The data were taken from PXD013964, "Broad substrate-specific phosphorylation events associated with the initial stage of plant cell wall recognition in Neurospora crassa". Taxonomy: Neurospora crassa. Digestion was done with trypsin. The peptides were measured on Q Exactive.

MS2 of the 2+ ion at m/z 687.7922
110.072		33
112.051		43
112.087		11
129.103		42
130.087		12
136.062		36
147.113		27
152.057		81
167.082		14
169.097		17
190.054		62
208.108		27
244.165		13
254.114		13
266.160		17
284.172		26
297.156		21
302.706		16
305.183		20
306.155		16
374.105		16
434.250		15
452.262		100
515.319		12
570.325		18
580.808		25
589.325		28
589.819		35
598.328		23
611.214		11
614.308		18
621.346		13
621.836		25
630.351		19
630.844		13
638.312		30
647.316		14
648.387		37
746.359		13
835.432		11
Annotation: y(1) at 147.113, y(2) at 284.172, y(4) at 452.262, y(6) at 648.387, b(1) at 190.054, y(1)-H2O at 129.103, y(1)-NH3 at 130.087, y(2)-H2O at 266.160, y(4)-H2O at 434.250, b(3)-H3PO4 at 374.105, int(PAH) at 306.155, immonium H at 110.072
Matches:
1) [+42.0106]-M[+15.9949]DS[+79.9663]PSAPVPAHK | leaning, 80%
2) [+42.0106]-M[+15.9949]DSPS[+79.9663]APVPAHK | doubtful, 15%
Localization is not certain.
Protein: NAD-specific glutamate dehydrogenase (gdh-1, P00365)
Position in protein: 1-12